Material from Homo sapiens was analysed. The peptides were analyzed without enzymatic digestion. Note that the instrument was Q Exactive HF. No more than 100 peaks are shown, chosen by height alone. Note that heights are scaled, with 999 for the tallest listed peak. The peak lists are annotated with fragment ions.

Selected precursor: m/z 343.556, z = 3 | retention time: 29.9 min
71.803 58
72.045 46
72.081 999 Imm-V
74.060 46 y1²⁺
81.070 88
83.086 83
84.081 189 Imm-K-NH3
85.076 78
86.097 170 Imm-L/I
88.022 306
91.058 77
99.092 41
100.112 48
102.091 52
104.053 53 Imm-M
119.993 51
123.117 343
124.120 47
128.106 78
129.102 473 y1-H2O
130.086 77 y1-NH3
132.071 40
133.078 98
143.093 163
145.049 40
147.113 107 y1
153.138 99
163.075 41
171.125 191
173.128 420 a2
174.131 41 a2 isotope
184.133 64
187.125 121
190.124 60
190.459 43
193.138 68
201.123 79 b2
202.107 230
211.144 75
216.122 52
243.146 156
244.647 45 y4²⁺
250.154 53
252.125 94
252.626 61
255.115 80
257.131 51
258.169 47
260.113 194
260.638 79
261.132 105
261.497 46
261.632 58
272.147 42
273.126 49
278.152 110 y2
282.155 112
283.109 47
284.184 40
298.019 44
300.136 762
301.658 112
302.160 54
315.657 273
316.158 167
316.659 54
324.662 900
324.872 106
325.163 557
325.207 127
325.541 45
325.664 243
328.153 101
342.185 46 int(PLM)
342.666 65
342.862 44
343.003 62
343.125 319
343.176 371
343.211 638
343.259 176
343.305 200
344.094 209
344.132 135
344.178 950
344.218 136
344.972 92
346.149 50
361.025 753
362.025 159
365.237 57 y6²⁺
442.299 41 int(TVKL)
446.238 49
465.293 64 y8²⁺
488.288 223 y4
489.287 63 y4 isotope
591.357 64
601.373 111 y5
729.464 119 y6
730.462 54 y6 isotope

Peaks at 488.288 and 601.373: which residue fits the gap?
The gap comes to 113.085. The residue that fits is leucine or isoleucine (L/I), residue mass 113.084.

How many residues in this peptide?
9 residues long.

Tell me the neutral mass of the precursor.
1027.646 Da, from (m/z − 1.00728) × 3.

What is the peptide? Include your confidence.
{"VTVKLPLMK": "99%"}

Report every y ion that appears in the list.
y1, y2, y4, y5, y6 and y8.

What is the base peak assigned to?
The ion Imm-V accounts for m/z 72.081: the immonium ion of valine.

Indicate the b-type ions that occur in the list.
b2.